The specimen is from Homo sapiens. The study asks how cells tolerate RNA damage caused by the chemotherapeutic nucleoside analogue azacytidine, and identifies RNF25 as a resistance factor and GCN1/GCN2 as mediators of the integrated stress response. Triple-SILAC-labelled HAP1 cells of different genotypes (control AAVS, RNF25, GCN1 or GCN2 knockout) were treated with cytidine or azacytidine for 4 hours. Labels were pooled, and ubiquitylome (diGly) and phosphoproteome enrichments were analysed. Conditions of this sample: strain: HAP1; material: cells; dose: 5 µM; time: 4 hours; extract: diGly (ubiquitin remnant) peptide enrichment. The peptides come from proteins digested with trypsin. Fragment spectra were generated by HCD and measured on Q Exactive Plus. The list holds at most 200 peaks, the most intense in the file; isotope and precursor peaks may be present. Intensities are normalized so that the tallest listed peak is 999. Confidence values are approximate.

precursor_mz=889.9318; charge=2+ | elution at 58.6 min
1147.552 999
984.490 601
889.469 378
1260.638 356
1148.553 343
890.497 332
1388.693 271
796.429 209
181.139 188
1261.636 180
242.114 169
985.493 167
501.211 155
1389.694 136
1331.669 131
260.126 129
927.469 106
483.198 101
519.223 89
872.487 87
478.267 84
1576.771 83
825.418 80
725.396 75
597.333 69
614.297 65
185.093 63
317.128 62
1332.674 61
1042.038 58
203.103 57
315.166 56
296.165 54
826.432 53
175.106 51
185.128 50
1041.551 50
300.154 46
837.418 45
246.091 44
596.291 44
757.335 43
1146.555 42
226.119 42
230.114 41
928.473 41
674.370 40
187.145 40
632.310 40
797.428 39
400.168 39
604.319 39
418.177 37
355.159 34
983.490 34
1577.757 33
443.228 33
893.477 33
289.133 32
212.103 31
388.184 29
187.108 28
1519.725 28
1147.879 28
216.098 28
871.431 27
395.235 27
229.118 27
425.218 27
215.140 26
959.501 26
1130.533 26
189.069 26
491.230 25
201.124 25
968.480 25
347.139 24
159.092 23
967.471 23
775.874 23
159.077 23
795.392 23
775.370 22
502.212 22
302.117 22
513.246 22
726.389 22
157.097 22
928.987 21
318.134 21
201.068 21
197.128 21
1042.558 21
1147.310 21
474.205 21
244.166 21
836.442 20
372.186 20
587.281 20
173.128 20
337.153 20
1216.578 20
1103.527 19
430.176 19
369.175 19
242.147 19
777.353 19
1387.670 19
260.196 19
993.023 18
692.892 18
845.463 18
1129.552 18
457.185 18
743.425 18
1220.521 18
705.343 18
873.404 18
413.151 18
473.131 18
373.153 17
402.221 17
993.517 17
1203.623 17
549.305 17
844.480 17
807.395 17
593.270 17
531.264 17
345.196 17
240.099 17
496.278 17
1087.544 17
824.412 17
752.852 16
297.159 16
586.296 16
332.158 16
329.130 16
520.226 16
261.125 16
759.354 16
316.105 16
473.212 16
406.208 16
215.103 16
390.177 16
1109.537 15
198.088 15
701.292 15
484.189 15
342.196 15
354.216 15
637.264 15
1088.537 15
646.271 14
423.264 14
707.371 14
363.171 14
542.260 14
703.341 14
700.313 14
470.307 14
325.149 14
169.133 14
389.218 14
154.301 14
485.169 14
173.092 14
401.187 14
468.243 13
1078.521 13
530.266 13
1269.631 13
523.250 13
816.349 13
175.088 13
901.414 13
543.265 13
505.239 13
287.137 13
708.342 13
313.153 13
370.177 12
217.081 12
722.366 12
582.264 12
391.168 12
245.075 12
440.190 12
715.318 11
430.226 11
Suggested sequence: TTGMGAIYGMAQTTVDR(+6.02) - secure
PTMs: a heavy SILAC label on R17
Chemical formula: C67[13C]6H121N21O26S2
Calculated monoisotopic mass: 1777.8434 Da
Cleavages seen: 15 of 16
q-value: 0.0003
Source protein: Sphingosine-1-phosphate lyase 1 (SGPL1, O95470)
Protein positions: 519-535
Neutral mass: 1777.849 Da
Order not fixed by the main ion series: none
Fragment annotation:
1147.552 y10
984.490 y9
1260.638 y11
1148.553 y10 isotope
1388.693 y13
796.429 y7
181.139 y1
1261.636 y11 isotope
242.114 b3-H2O
985.493 y9 isotope
501.211 b6-H2O
1389.694 y13 isotope
1331.669 y12
260.126 b3
927.469 y8
519.223 b6
478.267 y4-H2O
1576.771 y15
725.396 y6
597.333 y5
614.297 b7-H2O
185.093 b2-H2O
317.128 internal-GMGA
1332.674 y12 isotope
203.103 b2
296.165 y2
175.106 a2
185.128 internal-AI
246.091 internal-GMG
230.114 internal-QT
928.473 y8 isotope
632.310 b7
797.428 y7 isotope
212.103 internal-QT-H2O
187.108 internal-VD-CO
1519.725 y14
395.235 y3
1130.533 y10-NH3
189.069 internal-GM
491.230 a6
201.124 internal-TV
968.480 y9-NH3 isotope
347.139 internal-TGMG
967.471 y9-NH3
159.077 internal-TG
502.212 b6-H2O isotope
318.134 internal-GMGA isotope
173.128 internal-TV-CO
430.176 b5-H2O
777.353 b8-H2O
1129.552 y10-H2O
373.153 b4-H2O
496.278 y4
520.226 b6 isotope
215.103 internal-VD
707.371 y6-H2O
363.171 a4
391.168 b4